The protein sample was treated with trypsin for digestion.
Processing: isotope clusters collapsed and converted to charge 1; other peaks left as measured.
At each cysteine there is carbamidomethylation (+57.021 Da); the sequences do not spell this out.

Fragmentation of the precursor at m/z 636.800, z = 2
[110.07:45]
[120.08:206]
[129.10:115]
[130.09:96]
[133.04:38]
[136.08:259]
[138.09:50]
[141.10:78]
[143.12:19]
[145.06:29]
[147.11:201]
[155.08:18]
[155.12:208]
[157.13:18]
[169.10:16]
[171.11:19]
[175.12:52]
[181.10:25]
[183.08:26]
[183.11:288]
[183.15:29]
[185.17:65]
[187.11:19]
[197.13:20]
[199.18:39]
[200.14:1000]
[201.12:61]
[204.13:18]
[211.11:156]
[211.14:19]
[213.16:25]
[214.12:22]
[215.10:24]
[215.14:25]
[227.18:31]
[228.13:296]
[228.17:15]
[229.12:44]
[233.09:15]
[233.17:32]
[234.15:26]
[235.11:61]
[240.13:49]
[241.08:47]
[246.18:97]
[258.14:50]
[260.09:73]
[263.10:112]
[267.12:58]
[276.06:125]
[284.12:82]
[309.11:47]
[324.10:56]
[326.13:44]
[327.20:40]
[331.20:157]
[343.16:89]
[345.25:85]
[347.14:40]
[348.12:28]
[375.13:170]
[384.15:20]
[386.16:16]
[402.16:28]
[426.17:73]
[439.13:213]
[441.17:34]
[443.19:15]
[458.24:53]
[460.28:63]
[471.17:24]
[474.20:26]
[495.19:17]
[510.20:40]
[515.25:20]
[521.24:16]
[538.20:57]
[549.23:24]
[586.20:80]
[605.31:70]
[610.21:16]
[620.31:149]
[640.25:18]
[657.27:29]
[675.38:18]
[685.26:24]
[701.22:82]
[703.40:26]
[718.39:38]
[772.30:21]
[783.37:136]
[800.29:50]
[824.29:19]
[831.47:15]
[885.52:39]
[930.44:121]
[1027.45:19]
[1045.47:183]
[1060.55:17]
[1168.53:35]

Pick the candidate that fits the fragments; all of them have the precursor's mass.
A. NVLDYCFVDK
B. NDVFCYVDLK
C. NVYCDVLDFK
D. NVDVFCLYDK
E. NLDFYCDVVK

Candidate E, NLDFYCDVVK. b and y ions matched to peaks: 3 for A, 1 for B, 2 for C, 2 for D and 10 for E.

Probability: 0.99
Peaks accounted for: 120.08 (F immonium), 129.10 (y1-H2O), 130.09 (y1-NH3), 133.04 (C(cam) immonium), 136.08 (Y immonium), 147.11 (y1), 187.11 (internal-DV-CO), 200.14 (a2), 201.12 (internal-LD-CO), 211.11 (b2-NH3), 215.10 (internal-DV), 228.13 (b2), 228.17 (y2-H2O), 229.12 (internal-LD), 235.11 (internal-DF-CO), 246.18 (y2), 263.10 (internal-DF), 276.06 (internal-CD), 324.10 (internal-YC), 326.13 (b3-NH3), 343.16 (b3), 345.25 (y3), 375.13 (internal-CDV), 426.17 (internal-DFY), 439.13 (internal-YCD), 460.28 (y4), 471.17 (internal-FYC), 474.20 (internal-CDVV), 538.20 (internal-YCDV), 586.20 (internal-DFYC), 620.31 (y5), 783.37 (y6), 930.44 (y7), 1045.47 (y8)